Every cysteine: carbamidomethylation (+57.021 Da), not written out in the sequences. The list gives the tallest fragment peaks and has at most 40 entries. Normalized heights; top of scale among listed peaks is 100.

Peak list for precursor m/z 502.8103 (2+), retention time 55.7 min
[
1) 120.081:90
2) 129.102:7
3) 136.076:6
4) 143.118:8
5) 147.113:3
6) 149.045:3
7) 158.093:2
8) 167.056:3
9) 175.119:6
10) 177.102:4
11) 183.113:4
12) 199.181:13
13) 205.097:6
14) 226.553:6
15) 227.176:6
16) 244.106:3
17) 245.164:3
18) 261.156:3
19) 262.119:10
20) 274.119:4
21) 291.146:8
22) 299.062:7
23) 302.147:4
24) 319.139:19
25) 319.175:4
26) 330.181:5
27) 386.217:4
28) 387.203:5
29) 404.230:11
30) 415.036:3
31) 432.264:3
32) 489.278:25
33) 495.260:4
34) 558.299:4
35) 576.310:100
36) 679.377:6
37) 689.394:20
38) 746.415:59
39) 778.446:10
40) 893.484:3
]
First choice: LLVYNAALK
Probability: 45%
Not ruled out: LLVYNAAIK, 45%
Peaks accounted for for the first candidate: {"y(1)-H2O": 129.10, "immonium Y": 136.08, "y(1)": 147.11, "a(2)": 199.18, "b(2)": 227.18, "y(6)": 679.38, "y(7)": 778.45}

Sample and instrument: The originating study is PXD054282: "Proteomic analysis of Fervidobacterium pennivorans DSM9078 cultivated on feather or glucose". Sample: Fervidobacterium pennivorans DSM 9078. Experimental condition: strain: DSM 9078; genome: CP003260. Protease for the digest: trypsin. Instrument | Orbitrap Exploris 480.